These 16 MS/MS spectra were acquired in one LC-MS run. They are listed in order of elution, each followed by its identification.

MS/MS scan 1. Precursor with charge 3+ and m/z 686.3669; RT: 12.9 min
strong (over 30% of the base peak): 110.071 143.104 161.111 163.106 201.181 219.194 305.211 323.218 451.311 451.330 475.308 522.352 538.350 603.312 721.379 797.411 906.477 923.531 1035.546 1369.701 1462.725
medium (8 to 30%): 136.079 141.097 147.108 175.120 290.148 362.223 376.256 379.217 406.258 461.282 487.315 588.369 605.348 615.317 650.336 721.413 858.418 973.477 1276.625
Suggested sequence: [+304.2054]-TSIDGQEVGSIQSK[+304.2054]
Assignment confidence: confident
Alternative assignments: -
Precursor mass error: -23.0 ppm | Share of listed intensity explained: 21% | Bonds covered: 7 of 13 | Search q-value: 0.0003 | Stretches of unproven order: S2-D4, G5-Q6, G9-Q12
Explained peaks: 305.21 (tag ion), 451.31 (y1), 538.35 (y2), 923.53 (y6), 1035.55 (b7), 906.48 (b6), 406.26 (b1), 588.37 (b3-18), 721.41 (b4)

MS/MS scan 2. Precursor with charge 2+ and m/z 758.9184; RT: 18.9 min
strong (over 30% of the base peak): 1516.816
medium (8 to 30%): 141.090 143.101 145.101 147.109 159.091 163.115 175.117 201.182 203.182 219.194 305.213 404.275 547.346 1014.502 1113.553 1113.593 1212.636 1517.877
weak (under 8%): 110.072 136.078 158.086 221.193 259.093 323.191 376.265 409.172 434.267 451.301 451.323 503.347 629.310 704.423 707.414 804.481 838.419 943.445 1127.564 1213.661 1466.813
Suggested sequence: [+304.2054]-VVASQVYGYAR
Assignment confidence: confident
Alternative assignments: -
Precursor mass error: -8.6 ppm | Share of listed intensity explained: 38% | Bonds covered: 5 of 10 | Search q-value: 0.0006 | Stretches of unproven order: S4-V6, Y7-A10
Explained peaks: 1516.82 (parent), 404.28 (b1), 1113.55 (y10), 1014.50 (y9), 175.12 (y1), 629.31 (y5), 136.08 (immonium Y), 943.45 (y8), 503.35 (b2)

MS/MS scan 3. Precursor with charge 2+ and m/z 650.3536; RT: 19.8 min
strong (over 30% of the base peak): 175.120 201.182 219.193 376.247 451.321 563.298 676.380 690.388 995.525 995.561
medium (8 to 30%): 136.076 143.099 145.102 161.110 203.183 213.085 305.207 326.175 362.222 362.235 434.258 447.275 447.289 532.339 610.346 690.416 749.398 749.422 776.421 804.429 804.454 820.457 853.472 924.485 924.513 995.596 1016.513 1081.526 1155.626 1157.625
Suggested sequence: [+304.2054]-AAYPSAFIR
Assignment confidence: confident
Alternative assignments: -
Precursor mass error: -27.9 ppm | Share of listed intensity explained: 20% | Bonds covered: 4 of 8 | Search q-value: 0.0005 | Stretches of unproven order: P4-I8
Explained peaks: 376.25 (b1), 690.39 (y6), 175.12 (y1), 610.35 (b3), 924.49 (y8), 447.29 (b2), 136.08 (immonium Y), 776.42 (b5-18)

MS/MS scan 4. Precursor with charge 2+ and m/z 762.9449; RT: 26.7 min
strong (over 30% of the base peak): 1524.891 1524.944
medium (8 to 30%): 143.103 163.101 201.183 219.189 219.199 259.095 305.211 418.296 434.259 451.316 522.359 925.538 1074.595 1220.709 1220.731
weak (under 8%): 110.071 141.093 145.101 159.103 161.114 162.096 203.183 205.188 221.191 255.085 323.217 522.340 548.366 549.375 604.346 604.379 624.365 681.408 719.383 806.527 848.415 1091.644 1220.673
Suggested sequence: [+304.2054]-EGLDELLK[+304.2054]
Assignment confidence: probable
Alternative assignments: [+304.2054]-EAVDLIEK[+304.2054] - unlikely
Different peptides fit this precursor.
Precursor mass error: -17.6 ppm | Share of listed intensity explained: 39% | Bonds covered: 5 of 7 | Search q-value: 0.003 | Stretches of unproven order: G2-L3
Explained peaks (top candidate): 1524.89 (parent), 451.32 (y1), 1074.60 (b7), 434.26 (b1), 305.21 (tag ion), 1091.64 (y7), 719.38 (b4), 848.42 (b5), 806.53 (y4), 604.35 (b3)

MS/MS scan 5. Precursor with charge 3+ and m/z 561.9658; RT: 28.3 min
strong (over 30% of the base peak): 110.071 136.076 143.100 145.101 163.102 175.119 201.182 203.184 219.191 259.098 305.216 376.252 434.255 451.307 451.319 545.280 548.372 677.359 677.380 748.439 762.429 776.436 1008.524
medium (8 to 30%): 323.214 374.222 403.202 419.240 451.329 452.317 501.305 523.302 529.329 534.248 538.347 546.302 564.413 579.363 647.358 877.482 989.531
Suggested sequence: [+304.2054]-GSLDVYSIPMAAR
Assignment confidence: probable
Alternative assignments: -
Precursor mass error: -12.6 ppm | Share of listed intensity explained: 20% | Bonds covered: 4 of 12 | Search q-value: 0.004 | Stretches of unproven order: G1-D4, Y6-I8, P9-A12
Explained peaks: 136.08 (immonium Y), 677.38 (b4), 776.44 (b5), 545.28 (y5), 175.12 (y1), 1008.52 (b7-18), 989.53 (y9-18)

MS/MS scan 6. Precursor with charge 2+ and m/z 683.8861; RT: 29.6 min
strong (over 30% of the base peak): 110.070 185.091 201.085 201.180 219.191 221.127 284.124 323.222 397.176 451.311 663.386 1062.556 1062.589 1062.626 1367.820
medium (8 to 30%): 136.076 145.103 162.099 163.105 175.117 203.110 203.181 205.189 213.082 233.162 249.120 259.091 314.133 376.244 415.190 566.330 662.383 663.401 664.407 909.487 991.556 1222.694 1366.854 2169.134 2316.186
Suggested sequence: [+304.2054]-ATVEFGILGR
Assignment confidence: probable
Alternative assignments: -
Precursor mass error: -25.3 ppm | Share of listed intensity explained: 7% | Bonds covered: 3 of 9 | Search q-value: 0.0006 | Stretches of unproven order: T2-G6, I7-G9
Explained peaks: 376.24 (b1), 991.56 (y9), 909.49 (b6), 175.12 (y1)

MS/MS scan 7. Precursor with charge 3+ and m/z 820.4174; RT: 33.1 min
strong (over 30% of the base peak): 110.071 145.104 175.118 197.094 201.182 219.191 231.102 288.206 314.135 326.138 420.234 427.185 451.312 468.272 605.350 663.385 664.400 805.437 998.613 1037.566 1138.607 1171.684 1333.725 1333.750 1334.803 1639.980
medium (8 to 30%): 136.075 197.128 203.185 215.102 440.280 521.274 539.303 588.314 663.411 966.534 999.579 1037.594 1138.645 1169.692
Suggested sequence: [+304.2054]-DTVGQYESHTAFTLPGLYR
Assignment confidence: probable
Alternative assignments: -
Precursor mass error: -5.4 ppm | Share of listed intensity explained: 26% | Bonds covered: 8 of 18 | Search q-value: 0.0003 | Stretches of unproven order: V3-Q5, Y6-H9, F12-L14, P15-Y18
Explained peaks: 420.23 (b1), 110.07 (immonium H), 175.12 (y1), 1037.57 (y9), 1138.61 (y10), 805.44 (b5), 605.35 (y5), 966.53 (y8), 521.27 (b2), 588.31 (y5-17), 136.08 (immonium Y)

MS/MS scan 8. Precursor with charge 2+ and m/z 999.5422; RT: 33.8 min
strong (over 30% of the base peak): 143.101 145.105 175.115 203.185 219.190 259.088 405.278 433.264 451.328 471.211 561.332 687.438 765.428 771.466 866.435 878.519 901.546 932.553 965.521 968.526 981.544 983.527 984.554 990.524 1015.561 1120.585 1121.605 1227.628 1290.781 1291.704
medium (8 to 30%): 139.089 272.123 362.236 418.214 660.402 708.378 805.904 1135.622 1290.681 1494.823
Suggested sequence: [+304.2054]-QAGFGIHPDEIAAIVR
Assignment confidence: probable
Alternative assignments: -
Precursor mass error: -15.1 ppm | Share of listed intensity explained: 28% | Bonds covered: 7 of 15 | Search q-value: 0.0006 | Stretches of unproven order: F4-G5, P8-D9, E10-R16
Explained peaks: 433.26 (b1), 771.47 (y7), 1015.56 (b7), 878.52 (b6), 561.33 (b3), 405.28 (a1), 765.43 (b5), 1227.63 (b9), 1494.82 (y14)

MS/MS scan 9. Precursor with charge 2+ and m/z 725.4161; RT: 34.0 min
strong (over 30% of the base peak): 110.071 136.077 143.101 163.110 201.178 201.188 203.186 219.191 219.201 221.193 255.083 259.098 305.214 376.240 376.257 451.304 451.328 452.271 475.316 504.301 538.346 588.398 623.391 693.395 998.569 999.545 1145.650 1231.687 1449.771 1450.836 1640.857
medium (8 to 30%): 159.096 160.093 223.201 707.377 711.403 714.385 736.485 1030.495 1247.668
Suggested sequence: [+304.2054]-FFDLATK[+304.2054]
Assignment confidence: probable
Alternative assignments: -
Precursor mass error: -21.5 ppm | Share of listed intensity explained: 14% | Bonds covered: 4 of 6 | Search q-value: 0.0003 | Stretches of unproven order: F2-D3, A5-T6
Explained peaks: 305.21 (tag ion), 623.39 (y3), 999.55 (b6), 998.57 (y6), 736.49 (y4), 714.39 (b3)

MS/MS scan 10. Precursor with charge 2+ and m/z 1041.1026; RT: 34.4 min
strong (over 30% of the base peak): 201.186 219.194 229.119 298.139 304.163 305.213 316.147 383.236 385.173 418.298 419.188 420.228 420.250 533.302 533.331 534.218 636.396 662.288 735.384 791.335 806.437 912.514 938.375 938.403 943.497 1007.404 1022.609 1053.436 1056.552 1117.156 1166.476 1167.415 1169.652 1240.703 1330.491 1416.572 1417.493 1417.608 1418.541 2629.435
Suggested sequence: [+304.2054]-DIAMAHILAFENK[+304.2054]
Assignment confidence: probable
Alternative assignments: -
Precursor mass error: +14.7 ppm | Share of listed intensity explained: 15% | Bonds covered: 5 of 12 | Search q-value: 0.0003 | Stretches of unproven order: D1-I2, A3-A5, F10-K13
Explained peaks: 943.50 (b6), 806.44 (b5), 533.33 (b2), 1169.65 (b8), 305.21 (tag ion), 912.51 (y5), 1240.70 (b9)

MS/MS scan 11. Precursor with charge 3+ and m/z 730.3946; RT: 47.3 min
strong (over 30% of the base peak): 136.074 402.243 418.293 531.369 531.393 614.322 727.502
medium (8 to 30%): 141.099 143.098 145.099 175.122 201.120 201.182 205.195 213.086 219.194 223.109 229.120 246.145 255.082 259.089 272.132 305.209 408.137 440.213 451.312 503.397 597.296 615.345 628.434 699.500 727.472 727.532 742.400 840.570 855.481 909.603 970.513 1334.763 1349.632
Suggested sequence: [+304.2054]-LLPVISYEDLQPDINR
Assignment confidence: confident
Alternative assignments: -
Precursor mass error: -19.5 ppm | Share of listed intensity explained: 54% | Bonds covered: 8 of 15 | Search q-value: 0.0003 | Stretches of unproven order: L2-P3, S6-E8, L10-Q11, P12-D13, I14-R16
Explained peaks: 418.29 (b1), 614.32 (y5), 727.50 (b4), 136.07 (immonium Y), 402.24 (y3), 1349.63 (y11), 970.51 (y8), 597.30 (y5-17), 1334.76 (b9), 855.48 (y7), 213.09 (int(PD)), 229.12 (int(DL)), 909.60 (b6-18), 272.13 (y2-17), 408.14 (int(YED)), 840.57 (b5), 440.21 (int(PDIN)), 628.43 (b3)

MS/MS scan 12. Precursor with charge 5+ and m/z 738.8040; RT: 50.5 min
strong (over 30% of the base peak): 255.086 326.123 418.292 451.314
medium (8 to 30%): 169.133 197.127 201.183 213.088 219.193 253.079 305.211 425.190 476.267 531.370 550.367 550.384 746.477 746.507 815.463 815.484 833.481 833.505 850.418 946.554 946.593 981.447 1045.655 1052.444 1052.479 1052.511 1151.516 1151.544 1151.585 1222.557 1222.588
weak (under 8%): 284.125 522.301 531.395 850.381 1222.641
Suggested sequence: [+304.2054]-ILTGGSIVDSEGNFVQPTIVEISPDAPVVK[+304.2054]
Assignment confidence: probable
Alternative assignments: -
Precursor mass error: -15.0 ppm | Share of listed intensity explained: 30% | Bonds covered: 9 of 29 | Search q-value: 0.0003 | Stretches of unproven order: T3-G5, D9-A26, P27-V28
Explained peaks: 418.29 (b1), 451.31 (y1), 550.38 (y2), 746.51 (y4), 746.48 (b5), 833.51 (b6), 815.48 (b6-18), 946.59 (b7), 531.37 (b2), 305.21 (tag ion), 1045.66 (b8), 284.13 (int(PDA))

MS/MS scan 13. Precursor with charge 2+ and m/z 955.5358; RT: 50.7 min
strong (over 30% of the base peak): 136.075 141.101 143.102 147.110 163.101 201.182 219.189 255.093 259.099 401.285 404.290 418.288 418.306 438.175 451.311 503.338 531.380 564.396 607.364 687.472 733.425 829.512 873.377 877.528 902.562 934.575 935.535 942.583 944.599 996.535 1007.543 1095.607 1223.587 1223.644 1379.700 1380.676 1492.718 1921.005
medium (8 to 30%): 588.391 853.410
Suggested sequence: [+304.2054]-LLGVSEGASFEDILR
Assignment confidence: probable
Alternative assignments: -
Precursor mass error: +5.6 ppm | Share of listed intensity explained: 17% | Bonds covered: 4 of 14 | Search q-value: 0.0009 | Stretches of unproven order: L1-L2, S5-D12, I13-R15
Explained peaks: 531.38 (b2), 1223.59 (y11), 687.47 (b4), 1379.70 (y13), 401.29 (y3), 588.39 (b3)

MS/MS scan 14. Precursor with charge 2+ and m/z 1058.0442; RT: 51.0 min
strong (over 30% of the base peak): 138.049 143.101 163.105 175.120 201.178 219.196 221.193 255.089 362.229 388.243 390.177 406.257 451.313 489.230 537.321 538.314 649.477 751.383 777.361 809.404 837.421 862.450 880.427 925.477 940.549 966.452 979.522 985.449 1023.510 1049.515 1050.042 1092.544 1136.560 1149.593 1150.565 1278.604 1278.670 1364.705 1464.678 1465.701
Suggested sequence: [+304.2054]-TMNWEGIVEYVNAER
Assignment confidence: confident
Alternative assignments: -
Precursor mass error: +15.5 ppm | Share of listed intensity explained: 32% | Bonds covered: 7 of 14 | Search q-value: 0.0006 | Stretches of unproven order: M2-W4, G6-I7, Y10-E14
Explained peaks: 1049.52 (parent-17^2), 1149.59 (y10), 175.12 (y1), 880.43 (y7), 406.26 (b1), 1136.56 (b7), 1364.71 (b9), 966.45 (b5), 751.38 (y6), 837.42 (b4)

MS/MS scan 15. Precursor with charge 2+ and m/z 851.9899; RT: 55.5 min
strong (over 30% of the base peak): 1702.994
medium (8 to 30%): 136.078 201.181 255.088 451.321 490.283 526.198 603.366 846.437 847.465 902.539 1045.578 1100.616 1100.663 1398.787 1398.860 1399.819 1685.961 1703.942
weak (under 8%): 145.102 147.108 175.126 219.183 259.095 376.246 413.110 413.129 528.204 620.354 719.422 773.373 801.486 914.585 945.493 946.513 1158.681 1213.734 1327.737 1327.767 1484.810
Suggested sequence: [+304.2054]-ANIWLGTLLLER
Assignment confidence: probable
Alternative assignments: -
Precursor mass error: -25.4 ppm | Share of listed intensity explained: 16% | Bonds covered: 5 of 11 | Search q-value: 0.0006 | Stretches of unproven order: G6-R12
Explained peaks: 490.28 (b2), 603.37 (b3), 1100.66 (y9), 902.54 (b5), 914.59 (y8), 801.49 (y7), 376.25 (b1), 1327.77 (y11), 1213.73 (y10)

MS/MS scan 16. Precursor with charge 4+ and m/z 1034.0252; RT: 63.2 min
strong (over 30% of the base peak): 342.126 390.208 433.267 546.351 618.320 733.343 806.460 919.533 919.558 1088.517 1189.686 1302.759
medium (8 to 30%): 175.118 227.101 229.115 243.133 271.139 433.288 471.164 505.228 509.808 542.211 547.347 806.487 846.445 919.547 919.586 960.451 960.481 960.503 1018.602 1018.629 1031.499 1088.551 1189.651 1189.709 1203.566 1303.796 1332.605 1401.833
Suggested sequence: [+304.2054]-QLPYLVGNIVEILEMNPEDEAEEDGANIDLDSQR
Assignment confidence: confident
Alternative assignments: -
Precursor mass error: +14.9 ppm | Share of listed intensity explained: 71% | Bonds covered: 19 of 33 | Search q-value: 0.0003 | Stretches of unproven order: P3-Y4, G7-N8, E11-E22, S32-Q33
Explained peaks: 546.35 (b2), 390.21 (y3), 733.34 (y6), 1302.76 (b9), 806.46 (b4), 618.32 (y5), 919.56 (b5), 433.27 (b1), 1189.69 (b8), 342.13 (int(PED)), 1088.52 (y10), 1018.63 (b6), 505.23 (y4), 960.48 (y8), 227.10 (int(PE)), 846.45 (y7), 175.12 (y1), 1203.57 (y11), 243.13 (int(EI)), 271.14 (int(VGN)), 1401.83 (b10), 1031.50 (y9), 1332.61 (y12)

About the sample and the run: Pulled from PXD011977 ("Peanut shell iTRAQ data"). Source organism: Arachis hypogaea. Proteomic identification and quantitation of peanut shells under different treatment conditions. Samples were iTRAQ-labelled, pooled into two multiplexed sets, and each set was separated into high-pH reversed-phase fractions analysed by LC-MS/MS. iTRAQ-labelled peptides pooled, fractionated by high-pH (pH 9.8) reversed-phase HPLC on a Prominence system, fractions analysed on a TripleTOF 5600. Protease used: trypsin. Instrument used: TripleTOF 5600.